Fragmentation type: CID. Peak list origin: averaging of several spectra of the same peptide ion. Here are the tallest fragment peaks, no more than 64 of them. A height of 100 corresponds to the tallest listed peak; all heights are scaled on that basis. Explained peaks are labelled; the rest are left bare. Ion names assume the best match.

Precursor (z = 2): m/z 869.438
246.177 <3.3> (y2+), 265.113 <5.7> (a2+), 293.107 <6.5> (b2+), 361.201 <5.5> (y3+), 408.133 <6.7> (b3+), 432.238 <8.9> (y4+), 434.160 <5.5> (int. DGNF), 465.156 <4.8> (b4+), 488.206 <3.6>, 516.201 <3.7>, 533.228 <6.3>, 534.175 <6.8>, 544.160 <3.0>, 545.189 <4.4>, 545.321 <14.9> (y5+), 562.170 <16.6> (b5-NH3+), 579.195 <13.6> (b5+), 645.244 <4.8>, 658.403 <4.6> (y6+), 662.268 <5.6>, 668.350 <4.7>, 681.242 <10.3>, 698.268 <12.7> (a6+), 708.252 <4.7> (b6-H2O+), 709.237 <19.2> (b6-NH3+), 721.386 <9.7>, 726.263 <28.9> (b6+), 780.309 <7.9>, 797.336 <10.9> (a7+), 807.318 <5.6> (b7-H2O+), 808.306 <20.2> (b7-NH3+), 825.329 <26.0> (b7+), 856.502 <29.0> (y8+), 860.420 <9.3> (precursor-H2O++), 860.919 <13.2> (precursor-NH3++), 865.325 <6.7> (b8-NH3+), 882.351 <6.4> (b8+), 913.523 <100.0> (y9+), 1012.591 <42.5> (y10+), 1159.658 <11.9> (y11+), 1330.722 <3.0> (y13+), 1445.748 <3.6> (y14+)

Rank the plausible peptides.
YEDGNFVGPTILADVK
Confidence: 0.99

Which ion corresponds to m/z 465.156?
For m/z 465.156, the assignment is b4+: the first 4 residues (YEDG), charge 1+.